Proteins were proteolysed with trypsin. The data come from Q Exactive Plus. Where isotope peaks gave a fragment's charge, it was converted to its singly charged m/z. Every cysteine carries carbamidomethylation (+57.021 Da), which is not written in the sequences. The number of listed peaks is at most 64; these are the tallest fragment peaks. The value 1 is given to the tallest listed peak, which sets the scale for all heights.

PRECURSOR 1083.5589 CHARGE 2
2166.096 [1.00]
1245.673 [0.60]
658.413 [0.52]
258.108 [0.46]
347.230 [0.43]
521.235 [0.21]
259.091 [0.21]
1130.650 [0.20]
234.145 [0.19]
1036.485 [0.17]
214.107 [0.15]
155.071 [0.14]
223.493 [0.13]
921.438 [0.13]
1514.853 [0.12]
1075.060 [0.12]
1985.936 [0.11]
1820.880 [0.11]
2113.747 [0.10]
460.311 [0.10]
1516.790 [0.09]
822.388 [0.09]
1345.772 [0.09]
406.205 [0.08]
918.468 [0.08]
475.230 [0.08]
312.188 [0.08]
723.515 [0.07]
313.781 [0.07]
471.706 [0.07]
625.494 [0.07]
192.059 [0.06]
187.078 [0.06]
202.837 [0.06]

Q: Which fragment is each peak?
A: 234.145: y2; 347.230: y3; 406.205: b3; 460.311: y4; 521.235: b4; 658.413: y6; 822.388: b7; 921.438: b8; 1036.485: b9; 1075.060: prec-NH3 2+; 1130.650: y11; 1245.673: y12; 1514.853: y15

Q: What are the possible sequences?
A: KYNDMGLVDGVTTNPTLLSK (99%)